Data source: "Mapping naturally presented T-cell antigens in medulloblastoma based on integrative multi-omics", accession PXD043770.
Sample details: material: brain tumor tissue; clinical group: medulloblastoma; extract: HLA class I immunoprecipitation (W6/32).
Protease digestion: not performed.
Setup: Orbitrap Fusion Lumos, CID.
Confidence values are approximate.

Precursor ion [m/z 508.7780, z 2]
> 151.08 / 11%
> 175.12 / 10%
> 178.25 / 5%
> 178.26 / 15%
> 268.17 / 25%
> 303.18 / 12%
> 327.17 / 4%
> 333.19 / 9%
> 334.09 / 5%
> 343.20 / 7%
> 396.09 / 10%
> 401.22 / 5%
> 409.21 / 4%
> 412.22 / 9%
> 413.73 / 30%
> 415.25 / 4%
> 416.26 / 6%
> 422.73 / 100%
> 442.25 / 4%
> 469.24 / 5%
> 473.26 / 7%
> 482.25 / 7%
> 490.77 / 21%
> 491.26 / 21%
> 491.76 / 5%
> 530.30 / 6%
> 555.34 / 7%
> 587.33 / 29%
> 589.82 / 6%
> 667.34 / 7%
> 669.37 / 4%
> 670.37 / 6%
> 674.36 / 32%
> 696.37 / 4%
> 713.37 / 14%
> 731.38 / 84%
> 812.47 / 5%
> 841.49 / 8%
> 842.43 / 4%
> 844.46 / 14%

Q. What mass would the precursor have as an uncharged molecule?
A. The expression (m/z − 1.00728) × 2 evaluates to 1015.541 Da.

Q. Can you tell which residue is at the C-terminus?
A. Glutamine [Q].

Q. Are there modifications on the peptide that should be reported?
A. None.

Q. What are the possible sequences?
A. ATLGSGNLRQ
Est. probability: 0.99

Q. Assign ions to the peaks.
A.
268.17,b3-H2O
303.18,y2
343.20,b4
412.22,b5-H2O
413.73,y8-H2O++
416.26,y3
422.73,y8++
469.24,b6-H2O
473.26,y9++
530.30,y4
587.33,y5
674.36,y6
696.37,b8-H2O
713.37,y7-H2O
731.38,y7
844.46,y8

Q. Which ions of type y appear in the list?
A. y2, y3, y4, y5, y6, y7, y8 and y9.

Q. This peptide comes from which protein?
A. MOB kinase activator 1A (MOB1A, Q9H8S9), residues 34 to 43.